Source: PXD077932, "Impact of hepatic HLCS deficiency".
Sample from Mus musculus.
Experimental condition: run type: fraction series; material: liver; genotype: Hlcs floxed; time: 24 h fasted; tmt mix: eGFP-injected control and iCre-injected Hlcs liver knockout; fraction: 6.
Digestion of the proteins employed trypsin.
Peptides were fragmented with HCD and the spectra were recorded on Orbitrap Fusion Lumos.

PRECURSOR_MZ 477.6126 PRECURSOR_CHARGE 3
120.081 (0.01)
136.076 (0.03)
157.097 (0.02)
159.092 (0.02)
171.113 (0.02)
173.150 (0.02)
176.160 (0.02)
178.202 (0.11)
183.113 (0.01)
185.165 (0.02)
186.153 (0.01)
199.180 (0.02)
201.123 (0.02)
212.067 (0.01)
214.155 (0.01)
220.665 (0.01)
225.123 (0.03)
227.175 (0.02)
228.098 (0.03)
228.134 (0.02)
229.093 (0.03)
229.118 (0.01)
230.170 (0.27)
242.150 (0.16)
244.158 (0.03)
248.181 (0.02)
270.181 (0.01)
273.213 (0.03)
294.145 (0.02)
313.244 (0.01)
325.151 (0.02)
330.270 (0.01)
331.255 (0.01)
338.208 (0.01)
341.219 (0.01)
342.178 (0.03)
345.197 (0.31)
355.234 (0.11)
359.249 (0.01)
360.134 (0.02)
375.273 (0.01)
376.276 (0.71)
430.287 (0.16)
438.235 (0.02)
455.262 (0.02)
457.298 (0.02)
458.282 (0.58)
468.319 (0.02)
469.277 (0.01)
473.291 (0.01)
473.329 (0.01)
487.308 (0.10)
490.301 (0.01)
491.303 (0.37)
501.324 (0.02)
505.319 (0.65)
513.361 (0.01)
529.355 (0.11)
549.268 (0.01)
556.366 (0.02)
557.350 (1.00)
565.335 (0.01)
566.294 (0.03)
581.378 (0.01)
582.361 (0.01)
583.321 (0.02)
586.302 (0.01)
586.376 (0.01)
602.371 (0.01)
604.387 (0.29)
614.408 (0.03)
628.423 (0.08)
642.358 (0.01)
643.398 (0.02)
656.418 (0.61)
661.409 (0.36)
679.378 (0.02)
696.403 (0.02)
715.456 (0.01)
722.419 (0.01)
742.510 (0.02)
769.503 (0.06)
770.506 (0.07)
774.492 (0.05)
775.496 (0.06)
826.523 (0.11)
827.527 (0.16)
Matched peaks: 376.276 -> y1 +K(+229.16), 491.303 -> y2 +D, 604.387 -> y3 +L, 242.150 -> b2 +IQ, 355.234 -> b3 +L, 468.319 -> b4 +I, 582.361 -> b5 +N, 696.403 -> b6 +N, 359.249 -> y1-NH3, 473.291 -> y2-H2O, 586.376 -> y3-H2O, 225.123 -> b2-NH3, 338.208 -> b3-NH3, 565.335 -> b5-NH3, 679.378 -> b6-NH3, 214.155 -> a2, 341.219 -> LIN internal, 342.178 -> INN internal, 360.134 -> NNM internal, 455.262 -> LINN internal, 469.277 -> QLIN internal, 230.170 -> intact tag
Putative IDs:
- IQLINNMLDK(+229.16) - 0.99
Modified residues: a TMT 6/10/11-plex tag on K10
Theoretical neutral mass: 1429.8166 Da
Error: -0.4 ppm
Explained intensity: 29%
Backbone bonds with an ion: 8 of 9
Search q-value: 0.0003
Source protein: Phosphoglycerate kinase 1 (Pgk1, P09411)